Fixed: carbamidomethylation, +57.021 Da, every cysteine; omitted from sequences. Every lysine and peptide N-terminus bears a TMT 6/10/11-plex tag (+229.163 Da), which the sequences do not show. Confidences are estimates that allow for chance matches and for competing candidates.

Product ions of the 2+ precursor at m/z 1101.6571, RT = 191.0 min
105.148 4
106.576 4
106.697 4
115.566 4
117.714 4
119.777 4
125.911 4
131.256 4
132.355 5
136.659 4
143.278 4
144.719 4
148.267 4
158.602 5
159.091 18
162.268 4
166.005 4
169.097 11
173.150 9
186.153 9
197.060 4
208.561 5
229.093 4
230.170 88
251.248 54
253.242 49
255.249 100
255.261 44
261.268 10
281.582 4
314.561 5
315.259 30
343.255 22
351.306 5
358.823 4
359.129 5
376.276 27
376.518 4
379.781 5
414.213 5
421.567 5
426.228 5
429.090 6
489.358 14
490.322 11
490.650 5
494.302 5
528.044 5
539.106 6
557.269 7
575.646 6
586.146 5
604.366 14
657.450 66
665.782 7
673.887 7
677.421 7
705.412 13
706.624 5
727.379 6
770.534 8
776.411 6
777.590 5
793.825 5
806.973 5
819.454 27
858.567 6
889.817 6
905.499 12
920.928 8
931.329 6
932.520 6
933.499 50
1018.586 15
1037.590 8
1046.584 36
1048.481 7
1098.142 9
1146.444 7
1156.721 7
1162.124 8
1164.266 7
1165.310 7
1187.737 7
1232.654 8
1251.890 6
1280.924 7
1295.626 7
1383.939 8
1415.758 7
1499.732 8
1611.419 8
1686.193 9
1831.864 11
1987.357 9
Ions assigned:
m/z 159.09: Imm-W
m/z 230.17: tag ion
m/z 315.26: a1
m/z 343.26: b1
m/z 376.28: y1
m/z 414.21: internal NLW
m/z 489.36: y2
m/z 490.32: b2
m/z 604.37: b3
m/z 657.45: y4
m/z 677.42: a4
m/z 705.41: b4
m/z 770.53: y5
m/z 819.45: b5
m/z 905.50: a6
m/z 933.50: b6
m/z 1018.59: a7
m/z 1046.58: b7
m/z 1156.72: y8
m/z 1232.65: b8
m/z 1415.76: b10-NH3
Best match: IFNTNNLWISLPAIK 99%
Elemental formula: C99[13C]8H170N22[15N]2O25
Observed mass: 2201.300 Da
Residues whose order the peaks leave open: I9-S10, P12-A13

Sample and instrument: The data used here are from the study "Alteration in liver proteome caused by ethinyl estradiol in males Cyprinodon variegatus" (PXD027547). The sample derives from Cyprinodon variegatus. Protein cleavage by trypsin. MS used: LTQ Orbitrap Elite.